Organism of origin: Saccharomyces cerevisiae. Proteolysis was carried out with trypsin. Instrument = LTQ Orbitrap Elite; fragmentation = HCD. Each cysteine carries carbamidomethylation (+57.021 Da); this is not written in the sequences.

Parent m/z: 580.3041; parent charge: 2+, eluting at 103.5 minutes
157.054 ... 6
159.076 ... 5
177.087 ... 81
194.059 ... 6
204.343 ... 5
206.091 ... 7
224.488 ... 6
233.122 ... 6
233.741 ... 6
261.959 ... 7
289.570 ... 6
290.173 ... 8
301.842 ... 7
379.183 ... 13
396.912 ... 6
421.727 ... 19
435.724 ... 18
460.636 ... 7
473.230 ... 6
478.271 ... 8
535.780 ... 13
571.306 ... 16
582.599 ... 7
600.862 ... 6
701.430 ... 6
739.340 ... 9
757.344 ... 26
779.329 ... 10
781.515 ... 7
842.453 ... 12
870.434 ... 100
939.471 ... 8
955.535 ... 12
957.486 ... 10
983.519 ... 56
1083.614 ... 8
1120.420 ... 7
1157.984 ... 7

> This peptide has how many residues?
9 amino acid residues.

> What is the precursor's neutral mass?
1158.594 Da, i.e. (m/z − 1.00728) × 2.

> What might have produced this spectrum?
LYHK(succ)DLLSA
Certainty: strong

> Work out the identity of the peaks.
y2-H2O 159.076, y2 177.087, y3 290.173, b5++ 379.183, b6++ 435.724, b8++ 535.780, p-H2O++ 571.306, b5-H2O 739.340, b5 757.344, b6 870.434, b7 983.519

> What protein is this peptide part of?
Aconitate hydratase, mitochondrial (ACO1, P19414), residues 317 to 325.

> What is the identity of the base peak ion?
That peak, m/z 870.434, is b6: the first 6 residues (LYHKDL), charge 1+.

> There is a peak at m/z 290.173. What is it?
m/z 290.173 is due to y3, that is, the last 3 residues (LSA), charge 1+.

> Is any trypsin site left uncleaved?
Zero missed sites.